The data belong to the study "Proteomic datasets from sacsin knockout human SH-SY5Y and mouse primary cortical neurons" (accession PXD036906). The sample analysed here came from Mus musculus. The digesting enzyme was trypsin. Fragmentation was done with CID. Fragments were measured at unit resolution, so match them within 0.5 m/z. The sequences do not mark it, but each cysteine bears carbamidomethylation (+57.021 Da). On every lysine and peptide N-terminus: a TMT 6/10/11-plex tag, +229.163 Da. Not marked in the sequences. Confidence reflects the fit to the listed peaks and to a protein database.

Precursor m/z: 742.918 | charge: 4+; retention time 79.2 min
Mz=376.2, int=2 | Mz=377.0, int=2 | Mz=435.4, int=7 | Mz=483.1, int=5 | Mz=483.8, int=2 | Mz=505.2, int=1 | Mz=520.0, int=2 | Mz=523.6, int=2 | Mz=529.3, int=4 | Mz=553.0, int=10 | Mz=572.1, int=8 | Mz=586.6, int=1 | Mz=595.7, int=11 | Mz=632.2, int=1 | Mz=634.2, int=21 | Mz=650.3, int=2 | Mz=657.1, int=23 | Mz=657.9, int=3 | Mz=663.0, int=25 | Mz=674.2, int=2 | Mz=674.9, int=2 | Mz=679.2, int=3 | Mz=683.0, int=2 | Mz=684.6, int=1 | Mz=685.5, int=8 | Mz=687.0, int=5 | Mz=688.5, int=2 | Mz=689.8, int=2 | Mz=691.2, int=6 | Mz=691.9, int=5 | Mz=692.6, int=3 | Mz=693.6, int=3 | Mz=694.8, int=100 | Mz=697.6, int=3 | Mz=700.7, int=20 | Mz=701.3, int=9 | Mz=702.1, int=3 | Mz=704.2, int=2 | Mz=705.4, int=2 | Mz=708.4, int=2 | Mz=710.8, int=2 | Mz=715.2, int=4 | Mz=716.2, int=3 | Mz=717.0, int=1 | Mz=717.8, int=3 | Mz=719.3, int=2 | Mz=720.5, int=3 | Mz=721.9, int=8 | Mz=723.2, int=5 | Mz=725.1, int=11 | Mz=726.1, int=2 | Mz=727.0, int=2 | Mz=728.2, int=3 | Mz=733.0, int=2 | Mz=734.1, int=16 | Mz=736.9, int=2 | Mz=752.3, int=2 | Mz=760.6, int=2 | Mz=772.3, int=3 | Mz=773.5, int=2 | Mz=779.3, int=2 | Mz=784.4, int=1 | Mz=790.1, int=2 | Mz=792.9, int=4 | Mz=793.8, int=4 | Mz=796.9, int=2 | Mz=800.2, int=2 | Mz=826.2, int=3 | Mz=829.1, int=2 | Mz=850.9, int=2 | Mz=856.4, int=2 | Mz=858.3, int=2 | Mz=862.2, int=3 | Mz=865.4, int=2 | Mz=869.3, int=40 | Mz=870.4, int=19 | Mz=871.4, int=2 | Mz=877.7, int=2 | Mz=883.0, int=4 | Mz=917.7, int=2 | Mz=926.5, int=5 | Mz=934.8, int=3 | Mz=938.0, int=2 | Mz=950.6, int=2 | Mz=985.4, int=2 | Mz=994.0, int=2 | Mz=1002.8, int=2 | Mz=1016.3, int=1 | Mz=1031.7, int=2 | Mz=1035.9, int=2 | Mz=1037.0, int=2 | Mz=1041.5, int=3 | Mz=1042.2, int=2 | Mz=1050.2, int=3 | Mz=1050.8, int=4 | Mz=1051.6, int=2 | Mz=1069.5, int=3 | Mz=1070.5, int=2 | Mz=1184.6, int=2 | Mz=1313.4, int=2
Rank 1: HLDRVDAVLVTHAGADSLPGLNSLLR 0.99
Modified residues: only the fixed ones | Calculated monoisotopic mass: 2967.6457 Da | Bonds covered: 6 of 25 | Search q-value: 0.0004 | Species: Mus musculus | Measured neutral mass: 2967.643 Da
Marked peaks:
  553.0 b13³⁺
  595.7 b15³⁺
  634.2 b16³⁺
  657.1 y13²⁺
  663.0 b17³⁺ or y20-H2O³⁺
  694.8 b18-H2O³⁺
  700.7 b18³⁺
  725.1 b11²⁺
  772.3 y7
  869.3 y8
  870.4 y8 isotope
  950.6 b16²⁺
  1184.6 y11